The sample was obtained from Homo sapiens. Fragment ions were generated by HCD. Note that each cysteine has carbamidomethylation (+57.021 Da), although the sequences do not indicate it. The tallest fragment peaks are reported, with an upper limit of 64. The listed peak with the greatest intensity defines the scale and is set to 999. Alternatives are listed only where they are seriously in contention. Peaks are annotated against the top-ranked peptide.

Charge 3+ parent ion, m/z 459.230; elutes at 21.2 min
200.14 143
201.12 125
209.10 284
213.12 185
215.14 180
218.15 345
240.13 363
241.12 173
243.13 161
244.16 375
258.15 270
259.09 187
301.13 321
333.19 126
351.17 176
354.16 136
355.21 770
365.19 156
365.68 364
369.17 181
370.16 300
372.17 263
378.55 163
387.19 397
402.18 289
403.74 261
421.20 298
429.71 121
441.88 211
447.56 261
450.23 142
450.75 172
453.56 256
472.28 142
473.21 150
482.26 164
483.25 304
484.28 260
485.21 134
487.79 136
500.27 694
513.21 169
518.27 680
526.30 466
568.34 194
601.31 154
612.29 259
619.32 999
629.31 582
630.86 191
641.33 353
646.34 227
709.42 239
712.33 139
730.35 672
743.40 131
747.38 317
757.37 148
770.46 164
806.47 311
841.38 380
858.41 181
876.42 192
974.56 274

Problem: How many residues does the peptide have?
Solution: Number of residues: 11.

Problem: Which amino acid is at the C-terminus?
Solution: Lysine, symbol K.

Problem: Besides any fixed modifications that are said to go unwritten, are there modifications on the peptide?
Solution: Modifications to report: none.

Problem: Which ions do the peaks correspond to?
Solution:
- y5+, 619.32
- y3+, 355.21
- b4+, 500.27
- y4+, 518.27
- y6-NH3+, 730.35
- b5+, 629.31
- b3+, 387.19
- b7-NH3+, 841.38
- y6-NH3++, 365.68
- b2-H2O+, 240.13
- y2+, 218.15
- int YH, 301.13
- y6+, 747.38
- b4-NH3+, 483.25
- b3-NH3+, 370.16
- b7-NH3++, 421.20
- int TYH, 402.18
- int HA, 209.10
- b2+, 258.15
- b5-NH3+, 612.29
- precursor-NH3+++, 453.56
- y7+, 876.42
- int EE, 259.09
- b3-H2O+, 369.17
- b7+, 858.41
- int EL-CO, 215.14
- b2-NH3+, 241.12
- b4-H2O+, 482.26
- int EL, 243.13
- y6-H2O++, 365.19
- y5-H2O+, 601.31
- int TYHA, 473.21
- b6+, 757.37
- y2-H2O+, 200.14
- a4+, 472.28
- y2-NH3+, 201.12
- b7++, 429.71

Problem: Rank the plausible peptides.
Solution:
1) KEELEQTYHAK, 0.90

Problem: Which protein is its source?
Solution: Lamin-B1 (LMNB1, P20700), residues 261 to 271.

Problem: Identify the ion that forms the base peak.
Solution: m/z 619.32 corresponds to y5+, i.e. the last 5 residues (TYHAK), charge 1+.